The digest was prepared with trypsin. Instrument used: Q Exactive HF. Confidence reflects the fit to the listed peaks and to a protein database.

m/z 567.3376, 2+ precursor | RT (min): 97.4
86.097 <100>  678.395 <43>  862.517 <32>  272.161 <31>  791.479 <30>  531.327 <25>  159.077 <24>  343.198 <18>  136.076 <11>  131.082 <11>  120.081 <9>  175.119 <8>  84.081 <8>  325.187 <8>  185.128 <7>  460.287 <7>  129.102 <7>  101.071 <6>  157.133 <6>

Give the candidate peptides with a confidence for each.
SALALFAALTR
Confidence: 0.99

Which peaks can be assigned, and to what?
| m/z | ion |
|---|---|
| 86.097 | imm. L/I |
| 678.395 | y6 |
| 862.517 | y8 |
| 272.161 | b3 |
| 791.479 | y7 |
| 531.327 | y5 |
| 159.077 | b2 |
| 343.198 | b4 |
| 131.082 | a2 |
| 120.081 | imm. F |
| 175.119 | y1 |
| 325.187 | b4-H2O |
| 185.128 | int(AL) |
| 460.287 | y4 |
| 157.133 | int(AL-CO) |